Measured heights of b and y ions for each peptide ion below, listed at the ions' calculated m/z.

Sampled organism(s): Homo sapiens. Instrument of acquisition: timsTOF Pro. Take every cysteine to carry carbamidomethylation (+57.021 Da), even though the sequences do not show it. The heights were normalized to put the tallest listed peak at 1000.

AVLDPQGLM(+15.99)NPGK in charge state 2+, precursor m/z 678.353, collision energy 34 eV
415.230[793] = y4,
624.335[483] = b6,
732.371[1000] = y7,
860.429[954] = y8,
957.482[747] = y9,
1072.509[425] = y10

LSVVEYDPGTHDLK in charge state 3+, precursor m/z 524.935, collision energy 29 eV
384.206[794] = y7++,
512.283[574] = y4,
523.251[816] = y9++,
587.772[382] = y10++,
637.307[860] = y11++,
670.352[346] = y6,
767.405[1000] = y7,
882.432[493] = y8,
1045.495[522] = y9,
1174.537[478] = y10,
1273.606[140] = y11

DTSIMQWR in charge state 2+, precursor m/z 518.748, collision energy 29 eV
304.114[228] = b3,
361.198[705] = y2,
489.257[315] = y3,
620.297[1000] = y4,
733.381[350] = y5,
820.413[503] = y6,
921.461[162] = y7

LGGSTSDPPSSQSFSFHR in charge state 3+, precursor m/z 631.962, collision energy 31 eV
618.273[552] = b7,
638.807[956] = y11++,
693.347[1000] = y5,
780.379[552] = y6,
1082.501[947] = y9,
1179.554[509] = y10

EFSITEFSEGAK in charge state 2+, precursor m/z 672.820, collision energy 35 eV
364.150[762] = b3,
404.214[792] = y4,
491.246[564] = y5,
638.314[1000] = y6,
767.357[990] = y7,
868.405[723] = y8,
981.489[1000] = y9,
1068.521[871] = y10,
1070.468[366] = b9

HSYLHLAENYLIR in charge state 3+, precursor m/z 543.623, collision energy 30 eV
288.203[188] = y2,
388.162[435] = b3,
401.287[662] = y3,
439.740[630] = y7++,
476.238[675] = b8++,
501.246[487] = b4,
564.350[461] = y4,
564.812[890] = y9++,
614.791[643] = b10++,
638.305[480] = b5,
678.393[1000] = y5,
751.389[143] = b6,
807.436[799] = y6,
822.426[916] = b7,
878.473[435] = y7,
991.557[357] = y8

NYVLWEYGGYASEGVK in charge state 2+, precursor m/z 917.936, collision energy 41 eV
278.114[601] = b2,
377.182[1000] = b3,
432.245[948] = y4,
490.266[726] = b4,
519.277[569] = y5,
590.314[379] = y6,
676.345[869] = b5,
805.388[170] = b6,
810.399[811] = y8,
867.421[222] = y9,
968.451[745] = b7,
1030.484[464] = y10,
1159.527[575] = y11,
1345.606[542] = y12,
1458.690[569] = y13,
1557.758[190] = y14

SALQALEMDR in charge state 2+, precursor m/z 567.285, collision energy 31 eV
290.146[602] = y2,
421.186[440] = y3,
550.229[414] = y4,
663.313[278] = y5,
734.350[1000] = y6,
862.409[869] = y7,
975.493[283] = y8

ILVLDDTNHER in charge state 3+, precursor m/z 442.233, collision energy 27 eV
304.162[178] = y2,
441.220[371] = y3,
443.686[286] = y7++,
500.228[307] = y8++,
549.762[89] = y9++,
555.263[151] = y4,
656.311[435] = y5,
771.338[156] = y6,
886.365[1000] = y7,
999.449[327] = y8,
1098.517[114] = y9

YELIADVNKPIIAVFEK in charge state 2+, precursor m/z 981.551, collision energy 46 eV
293.113[675] = b2,
406.197[837] = b3,
519.281[512] = b4,
590.318[959] = b5,
593.329[528] = y5,
705.345[1000] = b6,
706.413[951] = y6,
804.414[821] = b7,
819.497[285] = y7,
916.550[480] = y8,
1372.783[537] = y12,
1443.821[708] = y13

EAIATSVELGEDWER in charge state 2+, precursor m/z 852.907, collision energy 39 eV
314.171[1000] = b3,
490.241[555] = y3,
573.288[509] = b6,
605.268[1000] = y4,
734.310[582] = y5,
791.332[854] = y6,
801.399[473] = b8,
904.416[782] = y7,
1033.458[891] = y8,
1132.527[373] = y9,
1219.559[563] = y10,
1320.607[455] = y11,
1391.644[391] = y12